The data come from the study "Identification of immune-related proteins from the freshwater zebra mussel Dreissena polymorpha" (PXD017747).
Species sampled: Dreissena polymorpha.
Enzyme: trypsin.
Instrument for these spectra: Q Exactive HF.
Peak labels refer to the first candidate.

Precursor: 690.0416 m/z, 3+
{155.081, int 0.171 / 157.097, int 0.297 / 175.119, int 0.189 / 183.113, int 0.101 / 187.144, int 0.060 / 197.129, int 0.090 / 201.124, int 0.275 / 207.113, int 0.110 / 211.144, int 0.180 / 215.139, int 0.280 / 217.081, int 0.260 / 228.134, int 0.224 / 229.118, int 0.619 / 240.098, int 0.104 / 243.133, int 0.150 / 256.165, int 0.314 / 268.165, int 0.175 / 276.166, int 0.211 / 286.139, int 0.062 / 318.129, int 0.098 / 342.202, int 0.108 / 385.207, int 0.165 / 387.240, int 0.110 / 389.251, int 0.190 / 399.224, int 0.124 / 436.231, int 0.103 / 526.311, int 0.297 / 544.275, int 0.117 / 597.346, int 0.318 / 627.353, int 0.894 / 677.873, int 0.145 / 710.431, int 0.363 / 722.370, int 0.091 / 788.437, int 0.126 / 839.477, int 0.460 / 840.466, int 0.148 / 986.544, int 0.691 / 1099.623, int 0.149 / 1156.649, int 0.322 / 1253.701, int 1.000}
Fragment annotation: 1253.701 is y11 | 627.353 is y11^2+ | 986.544 is y8 | 229.118 is internal VE | 839.477 is y7 | 710.431 is y6 | 1156.649 is y10 | 597.346 is y5 | 256.165 is b3 | 157.097 is b2 | 526.311 is y4 | 215.139 is internal LT | 201.124 is internal VE-CO | 217.081 is internal TD | 276.166 is y2 | 389.251 is y3 | 175.119 is y1 | 268.165 is internal PGL | 155.081 is internal PG | 385.207 is b4 | 243.133 is internal EL | 1099.623 is y9 | 677.873 is y12^2+ | 544.275 is internal PGLFE | 342.202 is internal VEL | 318.129 is internal TDT | 197.129 is internal LT-H2O | 187.144 is internal LT-CO
Leading candidate: GVVELTDTPGLFELAHLTR (prob. 99%)
Modified residues: none
Theoretical neutral mass: 2067.1001 Da
Mass error: +1.4 ppm
Bond coverage: 15 of 18
Protein match: Disease resistance R13L4/SHOC-2-like LRR domain-containing protein (DPMN_075627, A0A9D4BF28)
Residues: 25-43
Taxon: Dreissena polymorpha
Observed mass: 2067.103 Da
Stretches of unproven order: G1-V2, L5-D7